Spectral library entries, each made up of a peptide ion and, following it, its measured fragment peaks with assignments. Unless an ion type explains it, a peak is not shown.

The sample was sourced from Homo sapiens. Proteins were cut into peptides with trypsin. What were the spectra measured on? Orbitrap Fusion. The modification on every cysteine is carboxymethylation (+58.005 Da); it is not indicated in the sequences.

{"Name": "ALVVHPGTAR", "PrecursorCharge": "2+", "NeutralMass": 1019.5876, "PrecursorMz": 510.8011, "Mz": [110.071, 157.109, 157.134, 175.119, 185.128, 284.197, 319.674, 336.203, 418.745, 501.280, 520.329, 638.340, 737.409, 836.483], "ab": [2141, 659, 2249, 3938, 3376, 1947, 2886, 708, 1223, 10000, 1306, 5332, 3120, 2046], "ann": ["imm(H)", "y(1)-H2O", "a(2)", "y(1)", "b(2)", "b(3)", "y(6)++", "internal VVH", "y(8)++", "y(5)", "b(5)", "y(6)", "y(7)", "y(8)"]}
Match confidence: 0.99